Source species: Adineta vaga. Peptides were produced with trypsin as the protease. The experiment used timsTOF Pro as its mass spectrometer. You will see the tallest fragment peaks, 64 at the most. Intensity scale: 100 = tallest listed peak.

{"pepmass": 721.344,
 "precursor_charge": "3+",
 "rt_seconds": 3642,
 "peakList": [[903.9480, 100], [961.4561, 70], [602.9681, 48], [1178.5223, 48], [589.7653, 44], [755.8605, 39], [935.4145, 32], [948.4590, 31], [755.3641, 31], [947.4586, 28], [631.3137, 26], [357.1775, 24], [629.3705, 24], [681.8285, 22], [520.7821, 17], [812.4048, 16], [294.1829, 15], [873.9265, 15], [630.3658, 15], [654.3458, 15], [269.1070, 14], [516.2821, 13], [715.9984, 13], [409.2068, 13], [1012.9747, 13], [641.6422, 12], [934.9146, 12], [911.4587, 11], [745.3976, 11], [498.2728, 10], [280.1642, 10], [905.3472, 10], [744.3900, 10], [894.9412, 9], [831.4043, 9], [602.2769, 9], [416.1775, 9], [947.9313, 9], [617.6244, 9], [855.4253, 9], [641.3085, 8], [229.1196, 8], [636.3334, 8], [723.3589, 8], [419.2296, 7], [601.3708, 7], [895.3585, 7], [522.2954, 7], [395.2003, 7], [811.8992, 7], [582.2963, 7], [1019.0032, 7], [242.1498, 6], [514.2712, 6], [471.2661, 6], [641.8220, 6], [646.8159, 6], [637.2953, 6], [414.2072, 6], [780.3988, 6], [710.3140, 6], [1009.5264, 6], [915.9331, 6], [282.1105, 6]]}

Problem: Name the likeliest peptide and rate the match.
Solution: HMFSVYDQDKNQFIDFK
Certainty: 99%

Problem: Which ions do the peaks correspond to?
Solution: y15^2+ (947.46), y2 (294.18), y14^2+ (873.93), b2 (269.11), y3 (409.21), y16^2+ (1012.97), b15^2+ (934.91), y7 (911.46), b5 (602.28), b3 (416.18), y4 (522.30), y10^2+ (641.82), y6-NH3 (780.40)